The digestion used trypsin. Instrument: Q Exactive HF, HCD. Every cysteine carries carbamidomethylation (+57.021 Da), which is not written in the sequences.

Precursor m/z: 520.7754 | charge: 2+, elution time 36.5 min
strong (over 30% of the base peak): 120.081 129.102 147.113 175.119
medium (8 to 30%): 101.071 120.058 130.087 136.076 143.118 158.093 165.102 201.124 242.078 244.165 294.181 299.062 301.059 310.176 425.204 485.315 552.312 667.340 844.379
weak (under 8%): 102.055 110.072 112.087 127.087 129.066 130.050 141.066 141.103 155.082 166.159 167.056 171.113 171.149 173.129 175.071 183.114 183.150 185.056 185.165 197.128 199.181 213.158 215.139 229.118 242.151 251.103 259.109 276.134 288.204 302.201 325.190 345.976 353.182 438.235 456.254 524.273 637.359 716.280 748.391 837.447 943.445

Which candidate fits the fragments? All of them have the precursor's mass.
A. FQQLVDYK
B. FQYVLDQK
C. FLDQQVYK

Option A. Count of matched b and y ions: 6 for A, 2 for B and 2 for C.

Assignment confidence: high
Marked peaks: y1 +K (147.11), y2 +Y (310.18), y3 +D (425.20), y4 +V (524.27), y5 +L (637.36), b2 +FQ (276.13), y1-H2O (129.10), y1-NH3 (130.09), y6-NH3 (748.39), y7-H2O^2 (438.24), b2-NH3 (259.11), immonium Q (101.07), immonium F (120.08), immonium Y (136.08)